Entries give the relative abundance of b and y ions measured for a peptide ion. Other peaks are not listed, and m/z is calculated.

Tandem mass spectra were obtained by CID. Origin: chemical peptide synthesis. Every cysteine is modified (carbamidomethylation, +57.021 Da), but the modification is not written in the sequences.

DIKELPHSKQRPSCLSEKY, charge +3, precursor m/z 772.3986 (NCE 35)
(858.928,999) y14²⁺,
(1003.510,979) b17²⁺,
(696.393,789) b6,
(979.991,619) y16²⁺,
(915.470,430) y15²⁺,
(1044.039,320) y17²⁺,
(741.872,130) y12²⁺,
(938.989,130) b16²⁺,
(1067.557,130) b18²⁺,
(599.340,120) b5,
(895.473,120) b15²⁺,
(486.256,110) b4,
(810.402,110) y13²⁺,
(983.450,60) y8,
(310.176,50) y2,
(666.873,50) b11²⁺,
(698.356,50) y11²⁺,
(758.915,40) b13²⁺,
(526.251,30) y4,
(634.309,30) y10²⁺,
(639.335,30) y5,
(833.452,30) b7,
(439.219,20) y3,
(715.399,20) b12²⁺,
(838.930,20) b14²⁺,
(886.398,20) y7,
(920.484,20) b8,
(357.213,10) b3,
(570.279,10) y9²⁺,
(588.822,10) b10²⁺,
(799.365,10) y6,
(1048.579,10) b9

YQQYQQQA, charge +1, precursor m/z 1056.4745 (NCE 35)
(967.427,999) b7,
(839.368,649) b6,
(711.310,330) b5,
(765.353,260) y6,
(420.188,200) b3,
(637.294,150) y5,
(583.251,140) b4,
(474.231,70) y4,
(346.172,30) y3,
(893.411,20) y7

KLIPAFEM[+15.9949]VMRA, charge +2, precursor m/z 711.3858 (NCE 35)
(1067.501,999) y9,
(666.862,490) b11²⁺,
(355.270,220) b3,
(590.796,160) y10²⁺,
(623.300,100) y5,
(534.254,90) y9²⁺,
(1180.585,90) y10,
(647.338,80) y11²⁺,
(670.429,70) b6,
(899.411,70) y7,
(1293.669,60) y11,
(523.360,50) b5,
(752.343,50) y6,
(799.471,40) b7,
(970.448,30) y8,
(242.186,20) b2,
(946.507,20) b8,
(452.323,10) b4,
(485.728,10) y8²⁺,
(588.811,10) b10²⁺,
(1176.616,10) b10